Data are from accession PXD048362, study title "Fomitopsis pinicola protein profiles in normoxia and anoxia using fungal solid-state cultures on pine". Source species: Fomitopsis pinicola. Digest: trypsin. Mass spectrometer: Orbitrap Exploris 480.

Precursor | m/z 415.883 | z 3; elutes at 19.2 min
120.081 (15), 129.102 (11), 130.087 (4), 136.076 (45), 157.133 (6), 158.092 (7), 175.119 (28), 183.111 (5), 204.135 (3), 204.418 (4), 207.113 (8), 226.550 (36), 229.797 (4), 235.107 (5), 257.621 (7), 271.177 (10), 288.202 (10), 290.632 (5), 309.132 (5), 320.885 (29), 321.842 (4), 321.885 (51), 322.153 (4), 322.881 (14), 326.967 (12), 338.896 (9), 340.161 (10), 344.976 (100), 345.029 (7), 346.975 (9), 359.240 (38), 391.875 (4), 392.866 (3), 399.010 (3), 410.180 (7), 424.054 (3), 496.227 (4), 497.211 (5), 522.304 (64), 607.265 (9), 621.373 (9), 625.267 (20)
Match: GGGHTSQVYALR
Match confidence: 0.75
Other candidates: GGGHTSQVYAIR - 0.25
Observed mass: 1244.627 Da
Fragment matches (best match):
- y1, 175.119
- y2, 288.202
- y3, 359.240
- y4, 522.304
- y5, 621.373
- b4, 309.132
- b5, 410.180
- b6, 497.211
- b7, 625.267
- y1-NH3, 158.092
- y2-NH3, 271.177
- b7-H2O, 607.265
- internal YA-CO, 207.113
- internal YA, 235.107
- Y immonium, 136.076